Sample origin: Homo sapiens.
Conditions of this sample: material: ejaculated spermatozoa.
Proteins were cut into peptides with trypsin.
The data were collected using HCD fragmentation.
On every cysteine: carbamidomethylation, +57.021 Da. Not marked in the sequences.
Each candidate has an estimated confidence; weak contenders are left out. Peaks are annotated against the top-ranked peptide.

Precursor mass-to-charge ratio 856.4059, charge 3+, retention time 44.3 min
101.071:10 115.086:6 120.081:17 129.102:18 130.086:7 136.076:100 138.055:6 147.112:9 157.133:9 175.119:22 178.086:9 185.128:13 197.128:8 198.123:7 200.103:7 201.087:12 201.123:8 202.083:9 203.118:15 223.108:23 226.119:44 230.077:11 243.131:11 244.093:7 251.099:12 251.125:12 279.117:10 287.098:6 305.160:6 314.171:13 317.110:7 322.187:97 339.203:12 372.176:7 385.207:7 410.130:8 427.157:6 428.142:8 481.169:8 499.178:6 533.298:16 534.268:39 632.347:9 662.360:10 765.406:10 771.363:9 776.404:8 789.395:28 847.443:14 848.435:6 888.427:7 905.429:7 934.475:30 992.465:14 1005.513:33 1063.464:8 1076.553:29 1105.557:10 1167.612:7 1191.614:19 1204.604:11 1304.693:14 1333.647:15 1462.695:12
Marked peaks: 175.119 (y1), 322.187 (y2), 534.268 (y4), 662.360 (y5), 776.404 (y6), 847.443 (y7), 934.475 (y8), 1005.513 (y9), 1076.553 (y10), 1204.604 (y11), 1333.647 (y12), 1462.695 (y13), 888.427 (y16++), 251.099 (b2), 305.160 (y2-NH3), 223.108 (a2), 157.133 (internal AL-CO), 185.128 (internal AL), 200.103 (internal QA), 201.087 (internal AE), 202.083 (internal SN), 230.077 (internal ND), 244.093 (internal DGA), 287.098 (internal NDG), 314.171 (internal LAE), 317.110 (internal SND), 372.176 (internal ELE), 385.207 (internal ALAE), 101.071 (imm Q), 120.081 (imm F), 136.076 (imm Y)
Candidate: YSNDGAALAELEEQAASANKPN[Deamidated]FR
Match confidence: 0.99
Elemental formula: C109H167N31O41
Mass error: +0.9 ppm
Share of listed intensity explained: 61%
Protein match: A-kinase anchor protein 4 (AKAP4, Q5JQC9)
Measured neutral mass: 2566.196 Da
Order taken from the database: Y1-S2, N3-L8, A9-L11, P21-N22